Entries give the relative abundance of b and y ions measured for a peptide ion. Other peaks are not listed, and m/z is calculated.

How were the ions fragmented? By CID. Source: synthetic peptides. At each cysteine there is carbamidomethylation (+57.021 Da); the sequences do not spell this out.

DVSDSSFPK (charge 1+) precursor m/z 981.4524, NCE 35
• (302.135 2.6) <b3>
• (391.234 28.7) <y3>
• (417.162 13.9) <b4>
• (478.266 20.2) <y4>
• (504.194 7.5) <b5>
• (565.298 97.4) <y5>
• (591.226 13.2) <b6>
• (680.325 19.8) <y6>
• (738.294 28.2) <b7>
• (767.357 30.0) <y7>
• (835.347 6.6) <b8>
• (866.425 100.0) <y8>

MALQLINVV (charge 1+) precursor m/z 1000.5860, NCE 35
• (316.169 0.5) <b3>
• (444.228 1.4) <b4>
• (444.282 1.4) <y4>
• (557.312 8.1) <b5>
• (557.366 8.1) <y5>
• (670.396 14.3) <b6>
• (685.424 1.4) <y6>
• (784.439 6.5) <b7>
• (798.508 2.0) <y7>
• (869.545 1.7) <y8>
• (883.507 100.0) <b8>

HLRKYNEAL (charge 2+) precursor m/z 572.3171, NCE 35
• (203.139 0.9) <y2>
• (251.150 8.4) <b2>
• (268.177 0.4) <b4^2>
• (332.182 0.2) <y3>
• (349.708 0.4) <b5^2>
• (369.195 0.1) <y6^2>
• (406.730 5.7) <b6^2>
• (407.251 0.5) <b3>
• (446.225 0.8) <y4>
• (447.246 0.5) <y7^2>
• (471.251 33.6) <b7^2>
• (503.788 4.6) <y8^2>
• (506.770 100.0) <b8^2>
• (535.346 3.6) <b4>
• (609.288 0.7) <y5>
• (698.410 4.6) <b5>
• (737.383 4.0) <y6>
• (812.453 3.6) <b6>
• (893.484 6.6) <y7>
• (941.495 0.6) <b7>
• (1006.568 2.6) <y8>
• (1012.532 0.2) <b8>

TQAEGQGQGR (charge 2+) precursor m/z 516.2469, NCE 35
• (175.119 2.0) <y1>
• (230.114 31.5) <b2>
• (232.140 11.4) <y2>
• (301.151 17.4) <b3>
• (360.199 8.9) <y3>
• (366.175 16.4) <y7^2>
• (401.694 16.7) <y8^2>
• (417.220 44.0) <y4>
• (487.215 10.9) <b5>
• (545.279 7.6) <y5>
• (602.300 24.9) <y6>
• (615.273 16.1) <b6>
• (672.295 6.0) <b7>
• (731.343 16.7) <y7>
• (800.353 8.1) <b8>
• (802.380 100.0) <y8>
• (857.375 3.2) <b9>

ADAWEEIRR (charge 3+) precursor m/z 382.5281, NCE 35
• (166.114 0.1) <y2^2>
• (175.119 0.3) <y1>
• (187.071 11.8) <b2>
• (222.656 2.7) <y3^2>
• (258.108 3.1) <b3>
• (287.177 2.2) <y4^2>
• (331.220 0.1) <y2>
• (351.698 37.3) <y5^2>
• (444.738 28.8) <y6^2>
• (480.257 100.0) <y7^2>
• (486.233 0.2) <b8^2>
• (537.770 21.9) <y8^2>
• (573.230 0.2) <b5>
• (573.347 0.2) <y4>
• (702.273 0.3) <b6>
• (702.389 0.3) <y5>
• (815.357 0.1) <b7>

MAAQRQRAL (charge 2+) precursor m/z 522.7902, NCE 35
• (203.085 22.9) <b2>
• (203.139 22.9) <y2>
• (244.153 0.2) <y4^2>
• (274.122 13.5) <b3>
• (279.644 0.3) <b5^2>
• (322.204 1.8) <y5^2>
• (359.240 8.7) <y3>
• (386.233 2.7) <y6^2>
• (402.181 4.7) <b4>
• (421.724 100.0) <b7^2>
• (421.751 100.0) <y7^2>
• (457.243 52.2) <b8^2>
• (457.270 52.2) <y8^2>
• (487.299 33.8) <y4>
• (558.282 16.0) <b5>
• (643.400 1.2) <y5>
• (686.340 4.7) <b6>
• (771.458 0.7) <y6>
• (842.441 0.7) <b7>
• (842.495 0.7) <y7>
• (913.478 0.8) <b8>
• (913.533 0.8) <y8>

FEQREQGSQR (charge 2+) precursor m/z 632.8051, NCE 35
• (277.118 91.6) <b2>
• (288.148 20.1) <y5^2>
• (303.178 6.2) <y2>
• (390.210 57.4) <y3>
• (405.177 24.2) <b3>
• (438.204 14.8) <b7^2>
• (447.231 19.7) <y4>
• (494.750 78.2) <y8^2>
• (559.271 39.3) <y9^2>
• (561.278 37.0) <b4>
• (575.290 72.0) <y5>
• (690.321 12.8) <b5>
• (704.332 1.3) <y6>
• (818.379 7.2) <b6>
• (860.433 17.0) <y7>
• (875.401 100.0) <b7>
• (962.433 5.5) <b8>
• (988.492 16.9) <y8>
• (1090.491 41.1) <b9>
• (1117.534 25.5) <y9>

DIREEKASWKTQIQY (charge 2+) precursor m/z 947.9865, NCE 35
• (310.140 1.6) <y2>
• (385.219 2.0) <b3>
• (423.224 0.9) <y3>
• (465.238 3.1) <b8^2>
• (514.262 3.3) <b4>
• (527.272 0.6) <y8^2>
• (551.282 1.6) <y4>
• (558.278 1.1) <b9^2>
• (622.325 1.0) <b10^2>
• (643.305 5.5) <b5>
• (652.330 2.9) <y5>
• (672.849 1.1) <b11^2>
• (691.359 0.6) <y11^2>
• (736.878 12.9) <b12^2>
• (771.400 7.6) <b6>
• (780.425 6.7) <y6>
• (793.420 34.0) <b13^2>
• (842.437 8.1) <b7>
• (857.450 53.0) <b14^2>
• (890.473 76.1) <y14^2>
• (929.469 100.0) <b8>
• (966.504 3.6) <y7>
• (1053.536 4.9) <y8>
• (1115.548 8.9) <b9>
• (1124.573 4.0) <y9>
• (1243.643 15.8) <b10>
• (1252.668 3.6) <y10>
• (1344.691 2.4) <b11>
• (1381.711 1.0) <y11>
• (1472.749 3.9) <b12>
• (1510.754 1.0) <y12>
• (1585.833 3.5) <b13>
• (1713.892 0.2) <b14>

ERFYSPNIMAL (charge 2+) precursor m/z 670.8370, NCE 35
• (203.139 3.0) <y2>
• (286.151 2.1) <b2>
• (334.180 8.5) <y3>
• (342.161 1.1) <b5^2>
• (433.219 0.8) <b3>
• (447.264 1.4) <y4>
• (447.709 1.4) <b7^2>
• (504.251 17.1) <b8^2>
• (561.307 9.0) <y5>
• (569.771 37.6) <b9^2>
• (596.283 35.7) <b4>
• (605.290 100.0) <b10^2>
• (658.359 10.7) <y6>
• (683.315 10.5) <b5>
• (745.391 4.7) <y7>
• (780.367 0.8) <b6>
• (894.410 4.1) <b7>
• (908.455 0.5) <y8>
• (1007.495 24.4) <b8>
• (1055.523 1.0) <y9>
• (1138.535 13.2) <b9>
• (1209.572 3.0) <b10>
• (1211.624 0.4) <y10>

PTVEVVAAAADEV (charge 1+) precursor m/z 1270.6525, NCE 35
• (362.156 0.1) <y3>
• (427.219 7.2) <b4>
• (504.230 1.0) <y5>
• (526.287 10.0) <b5>
• (575.267 0.5) <y6>
• (625.356 17.1) <b6>
• (646.304 2.7) <y7>
• (696.393 20.8) <b7>
• (745.373 3.5) <y8>
• (767.430 43.7) <b8>
• (838.467 74.6) <b9>
• (844.441 1.7) <y9>
• (909.504 51.3) <b10>
• (973.484 1.2) <y10>
• (1024.531 51.1) <b11>
• (1072.552 0.7) <y11>
• (1153.573 100.0) <b12>
• (1173.600 0.7) <y12>

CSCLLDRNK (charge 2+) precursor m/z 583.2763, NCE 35
• (248.070 7.8) <b2>
• (261.156 7.1) <y2>
• (266.646 0.2) <y4^2>
• (323.188 2.3) <y5^2>
• (379.730 2.6) <y6^2>
• (408.101 42.1) <b3>
• (417.257 100.0) <y3>
• (453.202 8.0) <b7^2>
• (459.745 35.3) <y7^2>
• (503.261 28.0) <y8^2>
• (510.223 17.5) <b8^2>
• (521.185 27.3) <b4>
• (532.284 47.1) <y4>
• (634.269 13.5) <b5>
• (645.368 49.2) <y5>
• (749.296 40.9) <b6>
• (758.452 34.7) <y6>
• (905.397 18.0) <b7>
• (918.483 26.6) <y7>
• (1005.515 3.5) <y8>
• (1019.440 25.2) <b8>

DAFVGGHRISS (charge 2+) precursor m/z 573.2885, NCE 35
• (187.071 3.3) <b2>
• (193.082 0.8) <y2>
• (300.167 1.2) <y5^2>
• (306.166 2.0) <y3>
• (328.677 1.6) <y6^2>
• (334.140 34.0) <b3>
• (357.188 7.7) <y7^2>
• (406.722 19.7) <y8^2>
• (420.709 14.7) <b8^2>
• (433.208 6.7) <b4>
• (462.267 12.1) <y4>
• (477.251 21.8) <b9^2>
• (480.257 22.8) <y9^2>
• (490.230 2.9) <b5>
• (515.775 20.5) <y10^2>
• (520.767 33.9) <b10^2>
• (547.251 2.5) <b6>
• (599.326 8.7) <y5>
• (656.347 19.4) <y6>
• (684.310 4.7) <b7>
• (713.369 100.0) <y7>
• (812.437 27.7) <y8>
• (840.411 7.5) <b8>
• (953.495 2.0) <b9>
• (959.506 2.4) <y9>
• (1030.543 0.1) <y10>
• (1040.527 0.3) <b10>